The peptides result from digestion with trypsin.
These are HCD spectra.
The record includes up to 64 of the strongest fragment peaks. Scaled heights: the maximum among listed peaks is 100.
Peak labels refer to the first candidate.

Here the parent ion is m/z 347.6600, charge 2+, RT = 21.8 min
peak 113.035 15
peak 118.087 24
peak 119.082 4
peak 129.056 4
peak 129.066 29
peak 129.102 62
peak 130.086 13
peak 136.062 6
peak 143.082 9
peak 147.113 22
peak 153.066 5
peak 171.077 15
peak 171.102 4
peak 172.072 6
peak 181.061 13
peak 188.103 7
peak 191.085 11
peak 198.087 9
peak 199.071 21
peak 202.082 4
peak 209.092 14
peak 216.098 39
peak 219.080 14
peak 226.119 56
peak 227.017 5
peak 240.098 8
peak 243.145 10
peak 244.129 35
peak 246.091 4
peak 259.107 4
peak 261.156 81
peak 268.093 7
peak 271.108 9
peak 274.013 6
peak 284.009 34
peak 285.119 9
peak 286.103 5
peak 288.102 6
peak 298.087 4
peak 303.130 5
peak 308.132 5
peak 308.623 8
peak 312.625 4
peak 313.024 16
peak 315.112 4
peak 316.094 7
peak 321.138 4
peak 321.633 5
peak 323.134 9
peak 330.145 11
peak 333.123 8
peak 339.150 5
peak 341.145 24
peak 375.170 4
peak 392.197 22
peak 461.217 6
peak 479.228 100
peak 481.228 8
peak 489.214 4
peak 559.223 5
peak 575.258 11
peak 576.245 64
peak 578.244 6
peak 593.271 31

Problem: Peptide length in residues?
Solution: Residues: 6.

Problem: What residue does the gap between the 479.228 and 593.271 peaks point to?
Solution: Here the gap is 114.043, a match for asparagine (N) with its residue mass of 114.043.

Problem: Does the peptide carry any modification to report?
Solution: None.

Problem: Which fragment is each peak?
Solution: {"147.113": "y1 +K", "261.156": "y2 +N", "392.197": "y3 +M", "479.228": "y4 +S", "593.271": "y5 +N", "216.098": "b2 +TN", "303.130": "b3 +S", "129.102": "y1-H2O", "130.086": "y1-NH3", "243.145": "y2-H2O", "244.129": "y2-NH3", "375.170": "y3-NH3", "461.217": "y4-H2O", "575.258": "y5-H2O", "576.245": "y5-NH3", "198.087": "b2-H2O", "199.071": "b2-NH3", "285.119": "b3-H2O", "286.103": "b3-NH3", "188.103": "a2", "339.150": "prec-NH3++", "191.085": "int SM-CO", "202.082": "int NS", "219.080": "int SM", "246.091": "int MN", "315.112": "int NSM-H2O", "333.123": "int NSM"}

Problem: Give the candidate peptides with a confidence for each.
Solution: {"TNSMNK": "high"}